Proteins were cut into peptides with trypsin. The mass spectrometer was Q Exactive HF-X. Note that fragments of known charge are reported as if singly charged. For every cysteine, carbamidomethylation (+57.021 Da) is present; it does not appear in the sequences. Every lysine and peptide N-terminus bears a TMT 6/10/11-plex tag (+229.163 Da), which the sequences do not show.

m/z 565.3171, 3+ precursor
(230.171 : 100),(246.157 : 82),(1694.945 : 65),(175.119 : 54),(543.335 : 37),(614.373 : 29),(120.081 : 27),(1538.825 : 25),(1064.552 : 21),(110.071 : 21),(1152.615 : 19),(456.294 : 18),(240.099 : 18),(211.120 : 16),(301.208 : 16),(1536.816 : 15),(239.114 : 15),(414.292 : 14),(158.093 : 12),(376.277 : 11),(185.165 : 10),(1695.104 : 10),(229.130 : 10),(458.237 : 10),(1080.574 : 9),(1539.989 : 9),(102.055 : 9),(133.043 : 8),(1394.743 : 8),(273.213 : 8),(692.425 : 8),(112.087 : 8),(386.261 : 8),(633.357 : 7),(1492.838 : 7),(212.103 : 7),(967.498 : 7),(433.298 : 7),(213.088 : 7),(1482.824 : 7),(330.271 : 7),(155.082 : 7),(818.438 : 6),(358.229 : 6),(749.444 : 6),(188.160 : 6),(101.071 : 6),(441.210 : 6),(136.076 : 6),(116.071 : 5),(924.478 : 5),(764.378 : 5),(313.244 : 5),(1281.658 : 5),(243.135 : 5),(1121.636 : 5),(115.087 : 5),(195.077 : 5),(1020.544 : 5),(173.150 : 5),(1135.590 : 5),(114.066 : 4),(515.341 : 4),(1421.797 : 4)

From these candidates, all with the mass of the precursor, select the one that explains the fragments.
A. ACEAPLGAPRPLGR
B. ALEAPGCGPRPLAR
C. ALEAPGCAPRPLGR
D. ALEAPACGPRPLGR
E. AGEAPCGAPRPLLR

ALEAPGCGPRPLAR, choice B. Number of matched b and y ions: 2 for A, 8 for B, 6 for C, 6 for D and 3 for E.

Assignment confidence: 99%
Peak labels: 102.055 (E immonium), 112.087 (R-NH3 immonium), 133.043 (C(cam) immonium), 158.093 (y1-NH3), 175.119 (y1), 229.130 (y2-NH3), 230.171 (tag ion), 246.157 (y2), 273.213 (a1), 301.208 (b1), 414.292 (b2), 456.294 (y4), 515.341 (a3), 543.335 (b3), 614.373 (b4), 692.425 (y6-NH3), 749.444 (y7-NH3), 967.498 (b8-H2O), 1064.552 (b9-H2O), 1080.574 (y10)